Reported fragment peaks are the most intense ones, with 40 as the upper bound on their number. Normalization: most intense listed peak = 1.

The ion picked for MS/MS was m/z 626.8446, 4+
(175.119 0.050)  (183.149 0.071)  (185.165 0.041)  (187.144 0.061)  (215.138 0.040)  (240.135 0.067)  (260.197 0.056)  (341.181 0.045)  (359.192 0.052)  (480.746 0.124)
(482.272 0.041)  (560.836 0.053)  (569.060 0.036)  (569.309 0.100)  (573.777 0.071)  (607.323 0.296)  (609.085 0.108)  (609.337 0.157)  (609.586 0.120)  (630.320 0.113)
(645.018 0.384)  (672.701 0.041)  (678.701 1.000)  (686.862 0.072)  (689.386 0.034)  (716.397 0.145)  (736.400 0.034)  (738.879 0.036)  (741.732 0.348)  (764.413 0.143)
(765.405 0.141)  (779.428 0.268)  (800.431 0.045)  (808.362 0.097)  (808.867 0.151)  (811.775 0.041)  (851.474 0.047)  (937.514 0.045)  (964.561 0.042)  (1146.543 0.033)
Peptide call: APIGERLPAGGLLIADDRNVGANSK
Confidence: fairly confident, 90%
Elemental formula: C107H182N34O35 | Mass error: -0.6 ppm | Share of listed intensity explained: 37% | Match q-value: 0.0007 | Species: Caulobacter vibrioides | Residues the ladder does not order: G4-A9, G10-L12, A15-D16, D17-K25
Labelled peaks:
741.732,y22+++
607.323,b6-NH3
779.428,y23+++
609.337,y24++++ M+1
480.746,y9++
609.586,y24++++ M+2
630.320,y12++
609.085,y24++++
686.862,y13++
573.777,y11++
800.431,y16++
811.775,y24+++
1146.543,y11

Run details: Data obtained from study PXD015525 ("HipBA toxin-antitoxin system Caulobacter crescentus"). Origin (species): Caulobacter vibrioides NA1000. The digest was prepared with trypsin. For these measurements the instrument was Q Exactive and fragmentation was done by HCD.